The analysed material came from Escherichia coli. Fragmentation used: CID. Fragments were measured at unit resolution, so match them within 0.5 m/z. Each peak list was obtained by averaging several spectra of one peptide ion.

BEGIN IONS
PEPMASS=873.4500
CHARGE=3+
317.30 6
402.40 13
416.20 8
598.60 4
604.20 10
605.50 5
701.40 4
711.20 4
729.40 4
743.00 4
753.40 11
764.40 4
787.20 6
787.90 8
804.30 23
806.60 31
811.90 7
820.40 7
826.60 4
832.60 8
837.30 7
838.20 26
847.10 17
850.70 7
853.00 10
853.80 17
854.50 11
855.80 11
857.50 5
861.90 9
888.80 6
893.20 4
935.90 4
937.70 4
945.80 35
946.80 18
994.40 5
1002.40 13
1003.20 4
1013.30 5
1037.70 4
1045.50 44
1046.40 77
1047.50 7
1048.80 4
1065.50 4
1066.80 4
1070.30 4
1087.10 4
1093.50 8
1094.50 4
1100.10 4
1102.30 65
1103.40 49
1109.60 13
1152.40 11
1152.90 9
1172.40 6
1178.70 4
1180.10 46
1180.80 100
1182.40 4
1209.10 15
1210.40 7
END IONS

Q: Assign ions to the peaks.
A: y3 +NLR = 402.40 | y5 +SD = 604.20 | y7 +HI = 854.50 | y12++ = 753.40 | y13++ +T = 804.30 | y14++ +V = 853.80 | y16++ +IA = 945.80 | y17++ +L = 1002.40 | y18++ +S = 1045.50 | y19++ +I = 1102.30 | y21++ +GV = 1180.10 | b3 +C[Carbamidomethyl]VG = 317.30 | b4 +V = 416.20 | b7 +ISL = 729.40

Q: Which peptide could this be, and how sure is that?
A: C[Carbamidomethyl]VGVISLIAVTHEQQEHISDNLR (secure, 99%)

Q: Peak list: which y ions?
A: y3, y5, y7, y12, y13, y14, y16, y17, y18, y19 and y21.

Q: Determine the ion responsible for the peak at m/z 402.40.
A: The ion y3 accounts for m/z 402.40: the last 3 residues (NLR), charge 1+.